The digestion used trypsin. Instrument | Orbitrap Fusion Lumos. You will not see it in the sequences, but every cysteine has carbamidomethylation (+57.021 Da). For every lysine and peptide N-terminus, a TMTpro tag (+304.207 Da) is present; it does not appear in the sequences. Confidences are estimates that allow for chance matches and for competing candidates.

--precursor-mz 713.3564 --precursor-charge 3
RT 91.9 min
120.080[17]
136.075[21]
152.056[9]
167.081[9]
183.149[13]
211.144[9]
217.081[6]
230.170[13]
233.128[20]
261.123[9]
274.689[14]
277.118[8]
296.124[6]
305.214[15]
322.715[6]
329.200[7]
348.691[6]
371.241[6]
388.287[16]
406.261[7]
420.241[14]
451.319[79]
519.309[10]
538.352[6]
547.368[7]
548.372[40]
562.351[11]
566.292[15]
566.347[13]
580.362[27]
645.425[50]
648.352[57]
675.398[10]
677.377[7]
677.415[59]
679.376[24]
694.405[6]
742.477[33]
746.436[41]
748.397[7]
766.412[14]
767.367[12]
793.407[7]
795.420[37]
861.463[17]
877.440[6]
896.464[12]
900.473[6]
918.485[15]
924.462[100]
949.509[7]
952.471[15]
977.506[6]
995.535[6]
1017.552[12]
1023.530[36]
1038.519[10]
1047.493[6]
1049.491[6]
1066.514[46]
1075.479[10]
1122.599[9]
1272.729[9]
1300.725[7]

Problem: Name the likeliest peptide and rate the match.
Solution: DVEFEVVGDS[Phospho]PEK
Confidence in the match: high, 99%
Alternative assignments: none close

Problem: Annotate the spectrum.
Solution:
y1: 451.32
y2: 580.36
y3: 677.42
b1: 420.24
b2: 519.31
b3: 648.35
b4: 795.42
b5: 924.46
b6: 1023.53
b7: 1122.60
y2-H2O: 562.35
y4-H3PO4: 746.44
y5-H3PO4: 861.46
y6-H3PO4: 918.49
y7-H3PO4: 1017.55
a5: 896.46
a6: 995.54
int(EF): 277.12
F immonium: 120.08
tag ion: 305.21